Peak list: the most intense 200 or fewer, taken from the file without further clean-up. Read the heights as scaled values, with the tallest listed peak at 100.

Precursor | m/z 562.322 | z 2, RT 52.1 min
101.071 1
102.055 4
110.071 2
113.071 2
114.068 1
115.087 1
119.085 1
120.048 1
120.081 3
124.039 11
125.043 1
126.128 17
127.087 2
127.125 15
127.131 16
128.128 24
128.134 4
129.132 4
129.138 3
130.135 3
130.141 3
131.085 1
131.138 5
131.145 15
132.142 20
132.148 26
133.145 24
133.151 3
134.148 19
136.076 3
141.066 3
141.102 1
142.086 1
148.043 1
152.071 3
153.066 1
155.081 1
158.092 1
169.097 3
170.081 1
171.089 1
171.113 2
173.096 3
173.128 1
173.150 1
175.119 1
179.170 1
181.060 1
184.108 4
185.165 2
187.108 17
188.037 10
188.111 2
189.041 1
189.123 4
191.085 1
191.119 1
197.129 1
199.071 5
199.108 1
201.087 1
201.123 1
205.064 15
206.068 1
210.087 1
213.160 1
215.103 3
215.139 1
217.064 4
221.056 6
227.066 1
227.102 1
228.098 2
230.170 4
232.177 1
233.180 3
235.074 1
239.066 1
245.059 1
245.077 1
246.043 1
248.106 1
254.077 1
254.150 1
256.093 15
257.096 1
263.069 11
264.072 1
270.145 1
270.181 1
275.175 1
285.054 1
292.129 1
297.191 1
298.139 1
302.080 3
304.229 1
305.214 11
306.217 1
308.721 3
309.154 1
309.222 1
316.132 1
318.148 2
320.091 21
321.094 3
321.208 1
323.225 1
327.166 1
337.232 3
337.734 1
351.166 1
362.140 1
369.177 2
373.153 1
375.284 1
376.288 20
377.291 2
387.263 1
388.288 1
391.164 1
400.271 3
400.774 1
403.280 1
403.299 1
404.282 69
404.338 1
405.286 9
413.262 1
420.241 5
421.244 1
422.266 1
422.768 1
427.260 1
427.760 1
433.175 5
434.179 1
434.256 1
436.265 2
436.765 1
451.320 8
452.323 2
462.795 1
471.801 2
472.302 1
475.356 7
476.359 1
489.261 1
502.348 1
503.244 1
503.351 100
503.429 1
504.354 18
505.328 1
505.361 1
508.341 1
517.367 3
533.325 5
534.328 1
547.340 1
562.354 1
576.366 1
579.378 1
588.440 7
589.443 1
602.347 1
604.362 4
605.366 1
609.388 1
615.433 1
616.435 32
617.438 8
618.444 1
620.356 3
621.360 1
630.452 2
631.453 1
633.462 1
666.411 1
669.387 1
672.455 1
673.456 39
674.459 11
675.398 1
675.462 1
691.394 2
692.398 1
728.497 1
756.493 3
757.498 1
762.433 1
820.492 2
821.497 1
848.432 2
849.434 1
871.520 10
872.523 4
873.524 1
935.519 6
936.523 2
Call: [+304.2071]-VVIGM[+15.9949]DVA, confident
Modifications: a TMTpro tag on the N-terminus and oxidation on M5 | Molecular formula: C43[13C]7H87N9[15N]2O15S | Share of listed intensity explained: 74% | Bonds covered: 6 of 7 | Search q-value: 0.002 | Precursor neutral mass: 1122.629 Da | Termini: one end was not made by the enzyme | Residues the ladder does not order: V7-A8
Peak identities: y2 = 189.12, b1 = 404.28, b2 = 503.35, b3 = 616.44, b4 = 673.46, b5 = 820.49, b6 = 935.52, y2-H2O = 171.11, y4-H2O = 433.18, b5-CH4SO = 756.49, b6-CH4SO = 871.52, a1 = 376.29, a2 = 475.36, a3 = 588.44, int. VI-CO = 185.17, int. DV-CO = 187.11, int. GM[+15.9949] = 205.06, int. VI = 213.16, int. DV = 215.10, int. M[+15.9949]D-CO = 235.07, int. M[+15.9949]D = 263.07, int. VIG = 270.18, int. IGM[+15.9949] = 318.15, int. GM[+15.9949]D = 320.09, int. M[+15.9949]DV = 362.14, whole tag = 305.21, reporter = 126.13, reporter = 127.13, reporter = 127.13, reporter = 128.13, reporter = 128.13, reporter = 129.13, reporter = 129.14, reporter = 130.14, reporter = 130.14, reporter = 131.14, reporter = 131.15, reporter = 132.14, reporter = 132.15, reporter = 133.15, reporter = 133.15, reporter = 134.15, int. DV-CO isotope = 188.11, int. GM[+15.9949] isotope = 206.07, int. M[+15.9949]D isotope = 264.07, whole tag isotope = 306.22, int. GM[+15.9949]D isotope = 321.09, a1 isotope = 377.29, b1 isotope = 405.29, y4-H2O isotope = 434.18, a2 isotope = 476.36, b2 isotope = 504.35, b2 2nd isotope = 505.36, a3 isotope = 589.44, b3 isotope = 617.44, b3 2nd isotope = 618.44, b4 isotope = 674.46, b4 2nd isotope = 675.46, b5-CH4SO isotope = 757.50, b5 isotope = 821.50, b6-CH4SO isotope = 872.52, b6-CH4SO 2nd isotope = 873.52, b6 isotope = 936.52

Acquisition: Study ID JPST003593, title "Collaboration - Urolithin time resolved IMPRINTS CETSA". Taxon: Homo sapiens. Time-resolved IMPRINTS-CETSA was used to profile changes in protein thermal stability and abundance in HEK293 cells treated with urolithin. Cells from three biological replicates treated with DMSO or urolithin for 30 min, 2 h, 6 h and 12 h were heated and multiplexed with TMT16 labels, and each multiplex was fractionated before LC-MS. The sample: strain: HEK293; material: cells; fraction: 8. Proteins were digested with trypsin. The fragmentation method was HCD, and the measurements were made on Q Exactive.